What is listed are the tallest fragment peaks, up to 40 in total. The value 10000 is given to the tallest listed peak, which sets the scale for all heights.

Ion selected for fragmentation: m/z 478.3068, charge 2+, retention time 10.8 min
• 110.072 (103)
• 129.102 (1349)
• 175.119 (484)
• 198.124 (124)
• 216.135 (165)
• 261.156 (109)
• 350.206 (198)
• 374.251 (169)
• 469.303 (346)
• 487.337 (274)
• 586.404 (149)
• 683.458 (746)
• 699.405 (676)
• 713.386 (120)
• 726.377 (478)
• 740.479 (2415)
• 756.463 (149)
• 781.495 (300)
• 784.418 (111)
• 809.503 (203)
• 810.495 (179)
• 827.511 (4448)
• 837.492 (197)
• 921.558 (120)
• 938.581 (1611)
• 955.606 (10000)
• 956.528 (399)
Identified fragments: {"y1": 175.119, "y3": 374.251, "y4": 487.337, "y5": 586.404, "y6": 683.458, "y7": 740.479, "y8": 827.511, "b2": 216.135, "b8": 781.495, "y8-18": 809.503, "b2-18": 198.124, "precursor-18(2+)": 469.303, "precursor": 955.606}
Interpretation: KSGPVIAKR
Chance of being right: 0.99
Mods: none; Elemental formula: C42H78N14O11; Bond coverage: 7 of 8; Species: Homo sapiens; Measured neutral mass: 954.599 Da; Residues whose order the peaks leave open: A7-K8

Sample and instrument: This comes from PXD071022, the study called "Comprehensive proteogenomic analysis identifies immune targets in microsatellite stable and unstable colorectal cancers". The biological source of the sample is Homo sapiens. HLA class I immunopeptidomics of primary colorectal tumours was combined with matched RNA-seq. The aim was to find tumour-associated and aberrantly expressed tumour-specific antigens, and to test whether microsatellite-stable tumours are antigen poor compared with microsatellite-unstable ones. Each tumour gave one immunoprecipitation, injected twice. Recorded for this sample: material: primary tumor tissue (colon); clinical group: colorectal adenocarcinoma; extract: HLA class I peptides (W6/32 immunoprecipitation). Keep in mind that nobody digested this sample with a protease before measuring it. Mass spectrometer: Orbitrap Ascend.